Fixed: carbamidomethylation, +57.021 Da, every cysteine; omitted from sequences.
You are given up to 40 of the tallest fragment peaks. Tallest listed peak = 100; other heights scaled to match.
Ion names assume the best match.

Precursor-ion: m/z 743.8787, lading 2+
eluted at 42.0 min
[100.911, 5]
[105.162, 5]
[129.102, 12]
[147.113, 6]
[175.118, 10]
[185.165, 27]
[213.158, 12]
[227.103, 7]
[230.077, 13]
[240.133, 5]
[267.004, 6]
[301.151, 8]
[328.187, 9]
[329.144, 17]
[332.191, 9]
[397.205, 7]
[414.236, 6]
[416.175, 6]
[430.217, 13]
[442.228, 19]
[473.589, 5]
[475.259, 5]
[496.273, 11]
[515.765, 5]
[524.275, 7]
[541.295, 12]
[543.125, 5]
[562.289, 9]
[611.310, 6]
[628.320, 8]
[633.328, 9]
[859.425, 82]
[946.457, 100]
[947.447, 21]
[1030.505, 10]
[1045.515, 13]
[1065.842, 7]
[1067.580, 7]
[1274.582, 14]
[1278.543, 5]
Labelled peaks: [(175.118, "y1"), (475.259, "y4"), (562.289, "y5"), (633.328, "y6"), (859.425, "y8"), (430.217, "y8 2+"), (946.457, "y9"), (1045.515, "y10"), (1274.582, "y12"), (213.158, "b2"), (328.187, "b3"), (442.228, "b4"), (541.295, "b5"), (628.320, "b6"), (524.275, "b5-NH3"), (611.310, "b6-NH3"), (185.165, "a2"), (227.103, "int PE"), (230.077, "int DN"), (301.151, "int NVS"), (329.144, "int VDN"), (416.175, "int DNVS")]
Best hit: LVDNVSPEASAQTR, confident, 99%
Mods: none
Error: +0.3 ppm
Explained intensity: 75%
Bonds covered: 9 of 13
Protein: Triosephosphate isomerase (AXG93_1154s1870, A0A176WT02)

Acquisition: The specimen is from Marchantia polymorpha. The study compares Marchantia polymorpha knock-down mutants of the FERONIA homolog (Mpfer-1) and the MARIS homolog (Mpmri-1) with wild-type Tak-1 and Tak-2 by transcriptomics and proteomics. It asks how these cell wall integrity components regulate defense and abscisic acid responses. Sample details: run type: fraction series; material: thallus with rhizoids; pooled conditions: Tak-1, Tak-2, Mpfer-1, Mpmri-1; extract: strong cation exchange fractionation; fraction: SCX fraction 8. The protease used was trypsin. Instrument = Q Exactive Plus; fragmentation = HCD.